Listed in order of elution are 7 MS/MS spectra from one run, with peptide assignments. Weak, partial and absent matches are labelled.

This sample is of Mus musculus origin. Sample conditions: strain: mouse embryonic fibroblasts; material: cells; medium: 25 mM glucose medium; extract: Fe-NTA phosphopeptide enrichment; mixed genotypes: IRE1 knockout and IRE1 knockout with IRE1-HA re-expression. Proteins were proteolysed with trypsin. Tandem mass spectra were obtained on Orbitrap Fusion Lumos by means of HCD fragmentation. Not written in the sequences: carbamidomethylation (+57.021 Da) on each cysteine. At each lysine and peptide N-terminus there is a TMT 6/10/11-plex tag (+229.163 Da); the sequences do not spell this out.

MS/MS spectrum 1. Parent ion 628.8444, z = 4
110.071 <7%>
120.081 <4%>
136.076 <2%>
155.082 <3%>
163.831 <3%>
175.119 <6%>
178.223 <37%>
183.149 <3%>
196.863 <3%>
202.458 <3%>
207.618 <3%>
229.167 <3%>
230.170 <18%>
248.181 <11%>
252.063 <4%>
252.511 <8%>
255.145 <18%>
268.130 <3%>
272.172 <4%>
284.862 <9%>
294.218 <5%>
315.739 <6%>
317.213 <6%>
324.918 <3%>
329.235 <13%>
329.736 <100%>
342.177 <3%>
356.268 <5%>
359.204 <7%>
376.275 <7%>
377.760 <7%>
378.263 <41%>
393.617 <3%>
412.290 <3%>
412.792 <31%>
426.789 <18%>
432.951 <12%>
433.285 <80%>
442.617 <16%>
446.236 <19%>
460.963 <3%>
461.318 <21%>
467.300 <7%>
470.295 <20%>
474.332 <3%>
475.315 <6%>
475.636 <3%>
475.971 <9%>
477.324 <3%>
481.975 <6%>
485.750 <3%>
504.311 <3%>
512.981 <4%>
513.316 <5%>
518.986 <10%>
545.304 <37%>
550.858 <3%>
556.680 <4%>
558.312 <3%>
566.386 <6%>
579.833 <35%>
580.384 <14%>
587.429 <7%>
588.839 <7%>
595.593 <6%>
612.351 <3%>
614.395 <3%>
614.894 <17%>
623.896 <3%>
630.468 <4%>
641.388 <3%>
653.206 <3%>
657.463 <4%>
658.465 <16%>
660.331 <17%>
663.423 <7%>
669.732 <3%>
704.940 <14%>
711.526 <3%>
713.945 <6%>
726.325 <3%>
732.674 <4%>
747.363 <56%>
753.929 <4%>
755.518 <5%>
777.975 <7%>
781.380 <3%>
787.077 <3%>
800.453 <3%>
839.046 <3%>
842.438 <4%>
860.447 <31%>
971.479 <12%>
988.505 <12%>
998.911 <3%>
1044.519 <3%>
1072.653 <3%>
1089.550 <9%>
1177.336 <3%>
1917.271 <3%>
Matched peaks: y1 at 175.12; y2 at 272.17; y3 at 359.20; y4 at 446.24; y5 at 545.30; y6 at 660.33; y7 at 747.36; y8 at 860.45; y9 at 988.51; y10 at 1089.55; b1 at 587.43; b1^2 at 294.22; b2 at 658.47; b2^2 at 329.74; b3 at 755.52; b3^2 at 378.26; b4^2 at 426.79; b5^2 at 475.32; b7^2 at 580.38; y2-17 at 255.15; y3-17 at 342.18; y8-18 at 842.44; y9-17 at 971.48; y9-18^2 at 485.75; b8-98^2 at 614.89; b9-98^2 at 663.42; b10-98^2 at 713.95; b10-18^2 at 753.93; b11-98^2 at 777.98; a2 at 630.47; intact tag at 230.17
Suggested sequence: KAPPPPIS(+79.97)PTQLSDVSSPR
Match probability: 99%
Calculated monoisotopic mass: 2511.3504 Da
Precursor error: -0.8 ppm
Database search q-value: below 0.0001

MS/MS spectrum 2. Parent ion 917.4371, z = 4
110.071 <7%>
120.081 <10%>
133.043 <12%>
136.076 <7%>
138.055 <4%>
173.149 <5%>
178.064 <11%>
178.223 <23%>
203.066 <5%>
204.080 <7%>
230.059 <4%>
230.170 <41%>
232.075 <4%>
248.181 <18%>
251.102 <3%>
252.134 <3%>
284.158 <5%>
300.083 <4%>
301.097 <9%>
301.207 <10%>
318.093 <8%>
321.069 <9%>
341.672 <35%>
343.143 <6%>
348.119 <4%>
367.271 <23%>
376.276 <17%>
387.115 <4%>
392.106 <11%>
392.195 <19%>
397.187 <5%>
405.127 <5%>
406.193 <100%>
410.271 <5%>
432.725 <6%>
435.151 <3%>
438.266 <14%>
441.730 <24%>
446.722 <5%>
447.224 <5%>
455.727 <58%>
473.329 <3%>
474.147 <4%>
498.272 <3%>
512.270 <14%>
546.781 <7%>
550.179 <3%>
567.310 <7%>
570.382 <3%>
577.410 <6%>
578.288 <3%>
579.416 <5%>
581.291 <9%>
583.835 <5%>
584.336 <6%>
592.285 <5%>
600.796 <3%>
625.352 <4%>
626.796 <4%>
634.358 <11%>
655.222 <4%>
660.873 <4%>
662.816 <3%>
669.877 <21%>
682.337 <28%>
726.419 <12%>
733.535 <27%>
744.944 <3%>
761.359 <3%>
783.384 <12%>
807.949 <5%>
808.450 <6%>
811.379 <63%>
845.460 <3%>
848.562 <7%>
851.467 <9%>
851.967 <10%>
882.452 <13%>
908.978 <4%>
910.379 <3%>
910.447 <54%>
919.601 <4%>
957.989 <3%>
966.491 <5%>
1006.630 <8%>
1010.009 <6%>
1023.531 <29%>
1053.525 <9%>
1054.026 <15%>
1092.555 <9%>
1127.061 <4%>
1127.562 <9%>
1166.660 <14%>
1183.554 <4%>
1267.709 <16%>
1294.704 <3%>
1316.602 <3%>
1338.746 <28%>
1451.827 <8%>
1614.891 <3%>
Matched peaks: y1 at 376.28; y2 at 733.54; y2^2 at 367.27; y3 at 848.56; y4 at 919.60; y5 at 1006.63; y6 at 1166.66; y6^2 at 583.84; y7 at 1267.71; y7^2 at 634.36; y8 at 1338.75; y8^2 at 669.88; y9 at 1451.83; y9^2 at 726.42; y10 at 1614.89; y10^2 at 807.95; y11^2 at 851.47; y12^2 at 908.98; y13^2 at 966.49; y14^2 at 1010.01; y15^2 at 1053.53; y16^2 at 1127.06; b1 at 301.21; b2 at 438.27; b3 at 567.31; b3^2 at 284.16; b4 at 682.34; b4^2 at 341.67; b5 at 811.38; b5^2 at 406.19; b6 at 910.45; b6^2 at 455.73; b7 at 1023.53; b7^2 at 512.27; b8 at 1183.55; b8^2 at 592.29; y7-18^2 at 625.35; y8-18^2 at 660.87; y13-17^2 at 957.99; b5-18^2 at 397.19; b6-18^2 at 446.72; a2 at 410.27; a5 at 783.38; a6 at 882.45; internal-SD at 203.07; internal-CA-28 at 204.08; internal-CA at 232.08; internal-SY at 251.10; internal-SDD-18 at 300.08; internal-SDD at 318.09; internal-CC at 321.07; internal-CCA at 392.11; internal-SSDD at 405.13; immonium H at 110.07; immonium F at 120.08; immonium C(cam) at 133.04; immonium Y at 136.08; intact tag at 230.17; b6-18^2+i at 447.22; y6^2+i at 584.34; y10^2+i at 808.45; y11^2+i at 851.97; y15^2+i at 1054.03; y16^2+i at 1127.56
Suggested sequence: AHEDEVLCCAFSSDDSYIATCSADKK
Match probability: 99%
Calculated monoisotopic mass: 3665.7256 Da
Precursor error: -1.7 ppm
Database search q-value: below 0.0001

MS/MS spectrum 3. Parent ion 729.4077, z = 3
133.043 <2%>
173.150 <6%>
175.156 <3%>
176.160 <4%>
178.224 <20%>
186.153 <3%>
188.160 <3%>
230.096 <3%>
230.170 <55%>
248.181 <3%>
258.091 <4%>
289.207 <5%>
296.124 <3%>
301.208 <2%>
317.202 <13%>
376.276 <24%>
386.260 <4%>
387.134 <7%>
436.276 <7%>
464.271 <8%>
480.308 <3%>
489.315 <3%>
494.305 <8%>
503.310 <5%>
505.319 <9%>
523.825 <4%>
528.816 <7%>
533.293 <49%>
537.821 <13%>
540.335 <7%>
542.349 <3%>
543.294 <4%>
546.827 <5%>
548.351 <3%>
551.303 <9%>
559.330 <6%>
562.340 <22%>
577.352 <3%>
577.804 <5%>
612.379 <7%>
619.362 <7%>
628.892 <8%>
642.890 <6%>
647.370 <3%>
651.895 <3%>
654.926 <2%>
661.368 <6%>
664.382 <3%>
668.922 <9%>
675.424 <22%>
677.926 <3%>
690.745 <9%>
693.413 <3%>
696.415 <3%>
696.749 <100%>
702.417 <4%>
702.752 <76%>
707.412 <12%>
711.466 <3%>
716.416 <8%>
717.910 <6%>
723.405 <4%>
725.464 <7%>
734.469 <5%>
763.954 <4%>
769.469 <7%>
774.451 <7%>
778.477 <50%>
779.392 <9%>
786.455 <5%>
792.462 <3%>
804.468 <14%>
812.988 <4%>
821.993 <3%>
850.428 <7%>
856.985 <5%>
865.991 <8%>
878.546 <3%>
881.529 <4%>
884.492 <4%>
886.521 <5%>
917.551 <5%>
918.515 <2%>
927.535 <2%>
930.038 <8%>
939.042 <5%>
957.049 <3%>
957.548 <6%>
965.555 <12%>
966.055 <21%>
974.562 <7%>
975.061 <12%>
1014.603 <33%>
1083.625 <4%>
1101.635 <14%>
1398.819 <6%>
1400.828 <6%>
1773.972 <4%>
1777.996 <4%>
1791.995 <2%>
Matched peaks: y1 at 376.28; y2 at 505.32; y3 at 562.34; y4 at 675.42; y5 at 804.47; y6 at 917.55; y7 at 1014.60; y8 at 1101.64; y10^2 at 778.48; b1 at 317.20; b2 at 464.27; b5^2 at 543.29; y5-18 at 786.46; y8-18 at 1083.63; y10-18^2 at 769.47; y11-98^2 at 812.99; y12-98^2 at 886.52; b3-98 at 533.29; b5-98^2 at 494.31; b6-98^2 at 537.82; b6-18^2 at 577.80; b8-98^2 at 642.89; b9-98^2 at 707.41; b10-98^2 at 763.95; b11-98^2 at 792.46; b12-98^2 at 856.99; a1 at 289.21; a2 at 436.28; prec-98^3 at 696.75; prec-18^3 at 723.41; internal-PKS at 542.35; internal-PKSPLE at 881.53; intact tag at 230.17
Suggested sequence: SFS(+79.97)PKSPLELGEK
Match probability: 95%
Calculated monoisotopic mass: 2185.2004 Da
Precursor error: +0.4 ppm

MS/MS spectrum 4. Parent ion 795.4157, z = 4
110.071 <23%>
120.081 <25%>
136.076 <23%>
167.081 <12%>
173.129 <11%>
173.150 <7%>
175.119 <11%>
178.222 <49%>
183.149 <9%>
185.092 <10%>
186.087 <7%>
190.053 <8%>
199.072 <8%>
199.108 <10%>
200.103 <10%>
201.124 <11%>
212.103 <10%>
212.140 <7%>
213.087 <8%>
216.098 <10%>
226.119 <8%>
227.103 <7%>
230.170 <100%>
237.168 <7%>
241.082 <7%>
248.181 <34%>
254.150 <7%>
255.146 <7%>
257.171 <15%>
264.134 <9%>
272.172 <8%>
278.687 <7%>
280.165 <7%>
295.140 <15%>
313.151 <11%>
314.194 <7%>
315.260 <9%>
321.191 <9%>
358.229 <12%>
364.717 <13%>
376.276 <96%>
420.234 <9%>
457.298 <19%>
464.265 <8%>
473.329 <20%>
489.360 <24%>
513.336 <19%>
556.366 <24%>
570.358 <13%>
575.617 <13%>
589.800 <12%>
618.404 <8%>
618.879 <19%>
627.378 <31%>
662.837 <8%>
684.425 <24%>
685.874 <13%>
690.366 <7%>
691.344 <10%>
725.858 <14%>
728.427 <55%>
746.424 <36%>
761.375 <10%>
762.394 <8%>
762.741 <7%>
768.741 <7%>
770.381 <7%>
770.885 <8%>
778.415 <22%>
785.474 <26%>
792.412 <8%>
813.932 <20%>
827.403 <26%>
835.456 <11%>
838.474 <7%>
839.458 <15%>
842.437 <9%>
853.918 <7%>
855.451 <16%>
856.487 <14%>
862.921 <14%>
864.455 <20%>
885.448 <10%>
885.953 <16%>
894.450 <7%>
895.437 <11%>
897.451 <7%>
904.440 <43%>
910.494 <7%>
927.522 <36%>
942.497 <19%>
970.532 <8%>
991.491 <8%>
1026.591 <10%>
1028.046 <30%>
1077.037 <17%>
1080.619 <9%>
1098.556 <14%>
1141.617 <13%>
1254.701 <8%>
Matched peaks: y1 at 376.28; y2 at 513.34; y2^2 at 257.17; y3 at 570.36; y4 at 627.38; y4^2 at 314.19; y5 at 728.43; y5^2 at 364.72; y6 at 856.49; y7 at 927.52; y7^2 at 464.27; y8 at 1026.59; y9 at 1141.62; y10 at 1254.70; b9^2 at 662.84; b10^2 at 691.34; b12^2 at 770.38; b13^2 at 827.40; b14^2 at 862.92; b18^2 at 1077.04; y6-18 at 838.47; y6-17 at 839.46; y6-17^2 at 420.23; y7-17 at 910.49; b3-98^2 at 321.19; b8-18^2 at 589.80; b11-98^2 at 685.87; b11-18^2 at 725.86; b12-18^2 at 761.38; b13-98^2 at 778.42; b14-98^2 at 813.93; b14-18^2 at 853.92; b15-98^2 at 864.46; b15-18^2 at 904.44; b17-98^2 at 970.53; b18-98^2 at 1028.05; internal-SL-28 at 173.13; internal-QG at 186.09; internal-AQ at 200.10; internal-SL at 201.12; internal-SQ at 216.10; immonium H at 110.07; intact tag at 230.17; b12^2+i at 770.89
Suggested sequence: WRS(+79.97)LGSLSQGSANATVLDVAQTGGHK
Match probability: 65%
Alternative assignments: WRSLGS(+79.97)LSQGSANATVLDVAQTGGHK (confidence 20%); WRSLGSLS(+79.97)QGSANATVLDVAQTGGHK (confidence 10%)

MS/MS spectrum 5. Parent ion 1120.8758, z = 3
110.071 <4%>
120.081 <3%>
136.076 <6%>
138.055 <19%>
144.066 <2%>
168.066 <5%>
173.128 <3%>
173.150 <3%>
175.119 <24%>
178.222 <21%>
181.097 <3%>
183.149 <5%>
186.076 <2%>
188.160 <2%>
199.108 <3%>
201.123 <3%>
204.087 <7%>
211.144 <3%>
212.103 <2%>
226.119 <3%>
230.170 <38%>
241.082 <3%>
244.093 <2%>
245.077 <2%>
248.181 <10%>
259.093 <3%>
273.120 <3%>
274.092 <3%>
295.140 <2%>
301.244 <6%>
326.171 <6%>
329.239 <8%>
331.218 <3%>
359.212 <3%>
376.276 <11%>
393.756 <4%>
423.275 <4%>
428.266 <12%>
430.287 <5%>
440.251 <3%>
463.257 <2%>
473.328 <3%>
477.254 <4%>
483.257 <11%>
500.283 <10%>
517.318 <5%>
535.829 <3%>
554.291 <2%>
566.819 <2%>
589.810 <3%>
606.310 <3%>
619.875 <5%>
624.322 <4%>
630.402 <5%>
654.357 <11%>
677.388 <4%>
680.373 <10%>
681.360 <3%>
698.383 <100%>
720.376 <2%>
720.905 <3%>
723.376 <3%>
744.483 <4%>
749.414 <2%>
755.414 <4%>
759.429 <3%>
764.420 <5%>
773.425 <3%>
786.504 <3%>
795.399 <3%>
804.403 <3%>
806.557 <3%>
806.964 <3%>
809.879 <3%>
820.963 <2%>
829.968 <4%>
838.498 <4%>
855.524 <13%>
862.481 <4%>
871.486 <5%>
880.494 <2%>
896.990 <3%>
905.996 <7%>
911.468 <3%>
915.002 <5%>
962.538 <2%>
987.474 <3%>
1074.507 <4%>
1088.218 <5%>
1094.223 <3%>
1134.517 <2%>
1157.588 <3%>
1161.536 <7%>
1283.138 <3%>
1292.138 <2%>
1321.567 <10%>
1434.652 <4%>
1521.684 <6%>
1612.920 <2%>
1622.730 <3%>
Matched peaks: y1 at 175.12; y4 at 500.28; y6 at 698.38; y9 at 987.47; y10 at 1074.51; y11 at 1161.54; y12 at 1321.57; y13 at 1434.65; y14 at 1521.68; y15 at 1622.73; b1 at 329.24; b2 at 430.29; b3 at 517.32; b4 at 630.40; b5 at 786.50; b5^2 at 393.76; b6^2 at 477.25; b8^2 at 554.29; b9^2 at 589.81; y2-17 at 273.12; y4-17 at 483.26; y6-18 at 680.37; y6-17 at 681.36; y7-18 at 795.40; b6-98 at 855.52; b6-98^2 at 428.27; b10-18^2 at 624.32; b12-98^2 at 677.39; b13-98^2 at 720.91; b14-98^2 at 764.42; b14-18^2 at 804.40; b15-98^2 at 820.96; b16-98^2 at 871.49; b16-18^2 at 911.47; b17-98^2 at 915.00; b24-98^2 at 1283.14; a1 at 301.24; prec-98^3 at 1088.22; internal-SL-28 at 173.13; internal-PT-18 at 181.10; internal-PL-28 at 183.15; internal-PT at 199.11; internal-SL at 201.12; internal-PL at 211.14; internal-PGA at 226.12; internal-PLD at 326.17; intact tag at 230.17
Suggested sequence: VTSLRS(+79.97)PGASVSSSLTSLCSSSSDPTPLDR
Match probability: 99%
Calculated monoisotopic mass: 3359.6119 Da
Precursor error: -1.9 ppm

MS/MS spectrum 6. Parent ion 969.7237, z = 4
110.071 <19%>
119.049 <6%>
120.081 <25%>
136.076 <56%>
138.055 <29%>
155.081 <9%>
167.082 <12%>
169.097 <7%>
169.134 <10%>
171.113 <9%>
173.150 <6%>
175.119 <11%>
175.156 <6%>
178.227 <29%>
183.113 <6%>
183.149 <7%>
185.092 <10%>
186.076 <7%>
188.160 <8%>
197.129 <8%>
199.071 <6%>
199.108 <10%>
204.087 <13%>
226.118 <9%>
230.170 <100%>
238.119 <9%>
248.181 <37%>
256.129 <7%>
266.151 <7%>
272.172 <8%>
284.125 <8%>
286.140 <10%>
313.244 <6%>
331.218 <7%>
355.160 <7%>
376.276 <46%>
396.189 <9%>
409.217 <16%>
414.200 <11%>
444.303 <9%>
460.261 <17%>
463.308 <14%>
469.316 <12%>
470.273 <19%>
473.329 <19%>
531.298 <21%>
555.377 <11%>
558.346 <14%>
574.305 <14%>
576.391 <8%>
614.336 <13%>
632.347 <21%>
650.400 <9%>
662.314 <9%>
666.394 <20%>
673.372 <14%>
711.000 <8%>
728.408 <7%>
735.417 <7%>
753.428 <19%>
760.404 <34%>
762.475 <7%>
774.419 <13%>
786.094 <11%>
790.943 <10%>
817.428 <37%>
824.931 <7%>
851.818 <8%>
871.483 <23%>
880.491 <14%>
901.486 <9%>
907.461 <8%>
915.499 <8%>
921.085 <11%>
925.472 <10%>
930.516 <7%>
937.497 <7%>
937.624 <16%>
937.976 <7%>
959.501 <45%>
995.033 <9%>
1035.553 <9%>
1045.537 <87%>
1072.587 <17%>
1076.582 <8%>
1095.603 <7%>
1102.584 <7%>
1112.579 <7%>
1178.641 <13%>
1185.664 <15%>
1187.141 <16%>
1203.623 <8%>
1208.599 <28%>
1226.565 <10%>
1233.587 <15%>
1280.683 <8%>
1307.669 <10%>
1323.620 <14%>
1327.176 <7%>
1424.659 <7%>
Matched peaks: y1 at 376.28; y4 at 937.62; y4^2 at 469.32; b1 at 331.22; b2 at 460.26; b3 at 531.30; b4 at 632.35; b5 at 760.40; b6 at 817.43; b7 at 930.52; b8 at 1045.54; b9 at 1208.60; b10 at 1307.67; b4-18 at 614.34; internal-GLD at 286.14; internal-QGLD at 414.20; immonium F at 120.08; immonium Y at 136.08; intact tag at 230.17
Suggested sequence: TEATQGLDYVPS(+79.97)AGTIS(+79.97)PTSSLEEDKGFK
Match probability: 25%
Alternative assignments: TEATQGLDYVPSAGT(+79.97)IS(+79.97)PTSSLEEDKGFK (confidence 15%); TEATQGLDYVPSAGTIS(+79.97)PTS(+79.97)SLEEDKGFK (confidence 10%); TEATQGLDYVPSAGTIS(+79.97)PT(+79.97)SSLEEDKGFK (confidence 10%)

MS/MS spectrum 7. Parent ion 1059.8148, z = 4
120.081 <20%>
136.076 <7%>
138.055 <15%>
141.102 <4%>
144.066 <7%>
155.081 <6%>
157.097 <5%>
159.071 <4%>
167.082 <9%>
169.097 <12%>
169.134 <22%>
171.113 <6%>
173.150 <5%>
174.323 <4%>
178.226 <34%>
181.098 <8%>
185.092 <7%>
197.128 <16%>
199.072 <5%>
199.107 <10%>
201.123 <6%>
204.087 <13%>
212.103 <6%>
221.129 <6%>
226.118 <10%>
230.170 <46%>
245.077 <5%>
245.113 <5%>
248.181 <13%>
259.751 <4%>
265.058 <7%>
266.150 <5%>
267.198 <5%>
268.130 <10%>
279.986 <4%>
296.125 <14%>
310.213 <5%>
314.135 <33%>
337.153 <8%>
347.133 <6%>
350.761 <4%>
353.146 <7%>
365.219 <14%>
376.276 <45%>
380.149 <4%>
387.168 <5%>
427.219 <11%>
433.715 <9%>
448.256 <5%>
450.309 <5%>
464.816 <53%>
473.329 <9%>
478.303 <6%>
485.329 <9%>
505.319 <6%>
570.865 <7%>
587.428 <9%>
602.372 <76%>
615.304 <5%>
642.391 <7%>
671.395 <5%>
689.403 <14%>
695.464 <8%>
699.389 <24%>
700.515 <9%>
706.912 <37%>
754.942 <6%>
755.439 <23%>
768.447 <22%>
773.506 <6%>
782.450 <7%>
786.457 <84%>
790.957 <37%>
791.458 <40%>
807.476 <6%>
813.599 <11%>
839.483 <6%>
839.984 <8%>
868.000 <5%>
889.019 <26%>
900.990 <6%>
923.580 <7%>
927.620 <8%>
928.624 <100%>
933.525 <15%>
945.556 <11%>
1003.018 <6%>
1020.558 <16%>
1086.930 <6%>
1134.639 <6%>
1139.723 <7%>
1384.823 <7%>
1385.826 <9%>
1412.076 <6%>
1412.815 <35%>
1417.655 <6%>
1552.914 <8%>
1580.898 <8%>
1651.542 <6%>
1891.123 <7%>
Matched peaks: y1 at 376.28; y2 at 505.32; y3 at 602.37; y4 at 689.40; y5 at 786.46; y6 at 933.53; y7 at 1020.56; b1 at 587.43; b2 at 700.52; b2^2 at 350.76; b3 at 813.60; b4 at 928.62; b4^2 at 464.82; b6 at 1139.72; b8^2 at 642.39; b9 at 1412.82; b9^2 at 706.91; b10^2 at 755.44; b11 at 1580.90; b11^2 at 790.96; b12^2 at 839.48; b13^2 at 889.02; b14^2 at 945.56; y4-18 at 671.40; y5-18 at 768.45; b11-17^2 at 782.45; a9 at 1384.82; a11 at 1552.91; internal-PA-28 at 141.10; internal-PS-28 at 157.10; internal-PS-18 at 167.08; internal-PA at 169.10; internal-PV-28 at 169.13; internal-PT-28 at 171.11; internal-PT-18 at 181.10; internal-PS at 185.09; internal-PV at 197.13; internal-PT at 199.11; internal-LS at 201.12; internal-PN at 212.10; internal-S(+79.97)P at 265.06; internal-PAP at 266.15; internal-PTD-18 at 296.13; internal-PVL at 310.21; internal-PTD at 314.14; internal-PAPV at 365.22; internal-PTDL at 427.22; internal-PAPVL at 478.30; internal-PTDLST at 615.30; immonium F at 120.08; intact tag at 230.17; b11^2+i at 791.46; b12^2+i at 839.98; a9+i at 1385.83
Suggested sequence: KILDPNSGEPAPVLSS(+79.97)PTPTDLSTFLSFPSPEK
Match probability: 45%
Alternative assignments: KILDPNSGEPAPVLSSPT(+79.97)PTDLSTFLSFPSPEK (confidence 20%); KILDPNSGEPAPVLSSPTPTDLS(+79.97)TFLSFPSPEK (confidence 10%); KILDPNSGEPAPVLS(+79.97)SPTPTDLSTFLSFPSPEK (confidence 5%)